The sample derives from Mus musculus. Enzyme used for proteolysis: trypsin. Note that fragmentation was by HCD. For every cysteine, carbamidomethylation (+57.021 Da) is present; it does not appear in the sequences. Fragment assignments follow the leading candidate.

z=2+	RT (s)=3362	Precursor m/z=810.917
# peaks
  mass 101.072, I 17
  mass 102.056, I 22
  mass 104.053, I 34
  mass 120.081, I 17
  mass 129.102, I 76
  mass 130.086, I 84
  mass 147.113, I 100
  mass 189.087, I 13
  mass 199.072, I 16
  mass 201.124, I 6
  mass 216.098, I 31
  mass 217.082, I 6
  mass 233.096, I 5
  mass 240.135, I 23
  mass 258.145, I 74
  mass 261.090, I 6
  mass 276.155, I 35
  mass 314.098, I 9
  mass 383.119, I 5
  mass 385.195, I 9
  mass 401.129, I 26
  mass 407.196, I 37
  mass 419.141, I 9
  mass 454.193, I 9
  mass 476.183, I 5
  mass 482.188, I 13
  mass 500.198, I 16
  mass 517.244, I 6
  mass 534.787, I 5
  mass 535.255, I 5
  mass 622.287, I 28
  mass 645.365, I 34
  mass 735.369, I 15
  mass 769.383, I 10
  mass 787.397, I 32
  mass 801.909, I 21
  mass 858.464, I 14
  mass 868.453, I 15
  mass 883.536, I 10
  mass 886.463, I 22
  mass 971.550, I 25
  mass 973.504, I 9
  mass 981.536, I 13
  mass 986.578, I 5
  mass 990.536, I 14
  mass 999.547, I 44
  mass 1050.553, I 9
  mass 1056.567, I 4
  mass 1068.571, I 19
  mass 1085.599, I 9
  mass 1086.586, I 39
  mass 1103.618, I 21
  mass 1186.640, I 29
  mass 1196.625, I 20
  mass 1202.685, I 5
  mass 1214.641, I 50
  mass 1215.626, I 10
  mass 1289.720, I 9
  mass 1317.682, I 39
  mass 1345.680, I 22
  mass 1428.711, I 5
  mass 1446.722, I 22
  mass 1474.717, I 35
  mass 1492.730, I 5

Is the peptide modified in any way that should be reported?
None to report.

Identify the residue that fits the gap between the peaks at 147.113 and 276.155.
The gap comes to 129.042. The residue that fits is glutamate (E), residue mass 129.043.

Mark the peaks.
147.113 is y1, 276.155 is y2, 407.196 is y3, 535.255 is y4, 622.287 is y5, 735.369 is y6, 990.536 is y8, 1103.618 is y9, 1202.685 is y10, 1289.720 is y11, 645.365 is y11(2+), 217.082 is b2, 419.141 is b4, 787.397 is b7, 886.463 is b8, 999.547 is b9, 1086.586 is b10, 1214.641 is b11, 1345.680 is b12, 1474.717 is b13, 129.102 is y1-H2O, 130.086 is y1-NH3, 258.145 is y2-H2O, 517.244 is y4-H2O, 973.504 is y8-NH3, 199.072 is b2-H2O, 314.098 is b3-H2O, 401.129 is b4-H2O, 500.198 is b5-H2O, 769.383 is b7-H2O, 385.195 is b7-H2O(2+), 868.453 is b8-H2O, 981.536 is b9-H2O, 1068.571 is b10-H2O, 534.787 is b10-H2O(2+), 1196.625 is b11-H2O, 102.056 is a1, 189.087 is a2, 858.464 is a8, 971.550 is a9, 1186.640 is a11, 1317.682 is a12, 1446.722 is a13, 801.909 is parent-H2O(2+), 201.124 is internal LS, 216.098 is internal SQ, 233.096 is internal ME-CO, 261.090 is internal ME, 476.183 is internal SQME, 101.072 is immonium Q, 104.053 is immonium M

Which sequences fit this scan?
ESDSVLRVLSQMEK
Confidence: firm